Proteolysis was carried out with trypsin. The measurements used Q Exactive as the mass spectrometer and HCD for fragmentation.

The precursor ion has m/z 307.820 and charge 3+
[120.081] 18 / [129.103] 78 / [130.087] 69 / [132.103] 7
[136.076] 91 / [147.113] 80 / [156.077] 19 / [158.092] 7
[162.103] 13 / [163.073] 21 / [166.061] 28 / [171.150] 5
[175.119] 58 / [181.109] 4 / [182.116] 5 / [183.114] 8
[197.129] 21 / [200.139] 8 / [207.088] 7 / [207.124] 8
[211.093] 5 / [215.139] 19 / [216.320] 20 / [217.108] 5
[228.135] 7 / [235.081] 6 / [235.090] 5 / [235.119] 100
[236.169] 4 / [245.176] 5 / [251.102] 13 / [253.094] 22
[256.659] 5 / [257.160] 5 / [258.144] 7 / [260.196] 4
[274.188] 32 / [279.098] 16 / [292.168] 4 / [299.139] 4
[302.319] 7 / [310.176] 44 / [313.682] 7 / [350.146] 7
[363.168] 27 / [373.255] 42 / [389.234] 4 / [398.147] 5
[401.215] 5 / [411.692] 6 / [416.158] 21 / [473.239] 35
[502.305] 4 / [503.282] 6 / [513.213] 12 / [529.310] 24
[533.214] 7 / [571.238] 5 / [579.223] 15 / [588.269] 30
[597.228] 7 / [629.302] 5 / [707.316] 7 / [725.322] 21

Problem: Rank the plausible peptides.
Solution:
* VPHN(deam)YYK - very high, 99%

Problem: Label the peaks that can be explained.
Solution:
- 136.076: Imm-Y
- 147.113: y1
- 129.103: y1-H2O
- 130.087: y1-NH3
- 310.176: y2
- 473.239: y3
- 588.269: y4
- 363.168: y5²⁺
- 197.129: b2
- 416.158: internal HN(deam)Y
- 725.322: y5
- 579.223: internal HN(deam)YY
- 513.213: internal PHN(deam)Y
- 350.146: internal PHN(deam)
- 411.692: y6²⁺
- 571.238: y4-NH3
- 292.168: y2-H2O